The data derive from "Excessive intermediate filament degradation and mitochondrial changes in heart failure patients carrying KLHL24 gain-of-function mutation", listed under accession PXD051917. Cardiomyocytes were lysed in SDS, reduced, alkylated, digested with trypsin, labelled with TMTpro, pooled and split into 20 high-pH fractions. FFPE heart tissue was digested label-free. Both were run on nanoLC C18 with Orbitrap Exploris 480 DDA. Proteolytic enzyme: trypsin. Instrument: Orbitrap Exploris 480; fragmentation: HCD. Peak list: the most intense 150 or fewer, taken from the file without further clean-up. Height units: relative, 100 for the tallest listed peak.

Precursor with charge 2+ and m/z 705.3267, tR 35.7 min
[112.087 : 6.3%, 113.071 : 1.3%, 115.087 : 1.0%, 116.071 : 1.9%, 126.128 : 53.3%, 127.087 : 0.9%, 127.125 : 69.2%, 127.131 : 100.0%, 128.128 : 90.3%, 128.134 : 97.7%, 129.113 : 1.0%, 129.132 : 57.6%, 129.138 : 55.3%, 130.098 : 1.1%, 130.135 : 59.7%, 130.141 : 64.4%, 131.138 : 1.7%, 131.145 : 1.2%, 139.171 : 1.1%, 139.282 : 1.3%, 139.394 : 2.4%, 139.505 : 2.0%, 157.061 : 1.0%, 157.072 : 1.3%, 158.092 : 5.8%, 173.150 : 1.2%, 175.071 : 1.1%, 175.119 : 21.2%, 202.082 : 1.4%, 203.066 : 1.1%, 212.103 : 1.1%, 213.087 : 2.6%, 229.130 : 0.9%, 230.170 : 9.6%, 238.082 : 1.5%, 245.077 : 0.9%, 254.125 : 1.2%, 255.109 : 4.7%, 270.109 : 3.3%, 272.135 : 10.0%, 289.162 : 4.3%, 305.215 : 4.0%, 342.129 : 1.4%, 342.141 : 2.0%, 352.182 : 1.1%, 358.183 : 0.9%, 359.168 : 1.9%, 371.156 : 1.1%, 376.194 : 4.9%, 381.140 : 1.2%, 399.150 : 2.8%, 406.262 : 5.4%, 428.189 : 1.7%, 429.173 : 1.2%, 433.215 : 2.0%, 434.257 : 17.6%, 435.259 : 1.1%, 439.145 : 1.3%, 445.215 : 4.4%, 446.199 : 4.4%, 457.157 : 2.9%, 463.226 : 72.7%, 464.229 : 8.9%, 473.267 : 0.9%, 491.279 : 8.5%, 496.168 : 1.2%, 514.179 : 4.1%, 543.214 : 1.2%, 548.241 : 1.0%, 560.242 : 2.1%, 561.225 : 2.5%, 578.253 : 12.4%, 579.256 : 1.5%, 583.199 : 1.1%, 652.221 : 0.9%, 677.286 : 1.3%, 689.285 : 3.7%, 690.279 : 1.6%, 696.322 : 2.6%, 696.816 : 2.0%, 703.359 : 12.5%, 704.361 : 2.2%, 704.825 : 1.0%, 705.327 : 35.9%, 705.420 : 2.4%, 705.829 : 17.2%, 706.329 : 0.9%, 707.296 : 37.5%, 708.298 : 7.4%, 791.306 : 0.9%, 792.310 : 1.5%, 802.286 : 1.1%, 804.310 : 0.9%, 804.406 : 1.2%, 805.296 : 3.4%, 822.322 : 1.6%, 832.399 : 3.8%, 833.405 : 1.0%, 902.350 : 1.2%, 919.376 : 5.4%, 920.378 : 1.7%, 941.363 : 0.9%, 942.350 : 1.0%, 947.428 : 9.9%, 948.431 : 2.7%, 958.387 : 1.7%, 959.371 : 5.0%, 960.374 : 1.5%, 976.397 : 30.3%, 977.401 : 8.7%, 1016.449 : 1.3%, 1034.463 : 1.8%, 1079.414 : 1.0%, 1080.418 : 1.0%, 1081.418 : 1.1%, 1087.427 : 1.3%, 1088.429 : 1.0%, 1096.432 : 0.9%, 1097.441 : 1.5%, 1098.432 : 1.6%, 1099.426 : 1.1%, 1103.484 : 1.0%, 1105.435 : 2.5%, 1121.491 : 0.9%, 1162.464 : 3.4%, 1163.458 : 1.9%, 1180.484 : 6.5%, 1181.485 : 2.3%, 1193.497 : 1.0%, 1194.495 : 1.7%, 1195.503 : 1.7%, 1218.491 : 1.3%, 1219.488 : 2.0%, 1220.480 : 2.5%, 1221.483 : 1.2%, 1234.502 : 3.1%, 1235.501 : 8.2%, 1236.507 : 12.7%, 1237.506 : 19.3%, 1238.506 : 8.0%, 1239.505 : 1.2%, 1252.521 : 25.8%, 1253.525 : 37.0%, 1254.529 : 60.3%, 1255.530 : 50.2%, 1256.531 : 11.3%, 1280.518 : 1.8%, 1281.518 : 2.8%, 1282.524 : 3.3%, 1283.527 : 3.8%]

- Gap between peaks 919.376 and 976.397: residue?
  With a residue mass of 57.021, glycine (G) matches the gap of 57.021.

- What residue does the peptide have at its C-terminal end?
  That is arginine (R).

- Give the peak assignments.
  175.119  y1 +R
289.162  y2 +N
376.194  y3 +S
463.226  y4 +S
578.253  y5 +D
707.296  y6 +E
822.322  y7 +D
919.376  y8 +P
976.397  y9 +G
434.257  b1 +(tmtpro)-E
491.279  b2 +G
703.359  b4 +PD
832.399  b5 +E
947.428  b6 +D
1034.463  b7 +S
1121.491  b8 +S
158.092  y1-NH3
272.135  y2-NH3
358.183  y3-H2O
359.168  y3-NH3
445.215  y4-H2O
446.199  y4-NH3
560.242  y5-H2O
561.225  y5-NH3
689.285  y6-H2O
804.310  y7-H2O
805.296  y7-NH3
902.350  y8-NH3
958.387  y9-H2O
959.371  y9-NH3
473.267  b2-H2O
1016.449  b7-H2O
1103.484  b8-H2O
406.262  a1
804.406  a5
696.322  precursor-H2O++
705.327  precursor++
157.061  internal SS-H2O
175.071  internal SS
202.082  internal SN
203.066  internal DS
213.087  internal PD
245.077  internal DE
270.109  internal GPD
342.129  internal PDE
399.150  internal GPDE
457.157  internal PDED
112.087  Imm-R-NH3
129.113  Imm-R
305.215  tag ion
126.128  reporter
127.125  reporter
127.131  reporter
128.128  reporter
128.134  reporter
129.132  reporter
129.138  reporter
130.135  reporter
130.141  reporter
131.138  reporter
131.145  reporter
435.259  b1 13C
464.229  y4 13C
579.256  y5 13C
704.361  b4 13C
705.829  precursor++ 13C
706.329  precursor++ 13C2
708.298  y6 13C
833.405  b5 13C
920.378  y8 13C
948.431  b6 13C
960.374  y9-NH3 13C
977.401  y9 13C

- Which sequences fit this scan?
  - (tmtpro)-EGPDEDSSNR [0.99]

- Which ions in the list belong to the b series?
  b1, b2, b4, b5, b6, b7 and b8.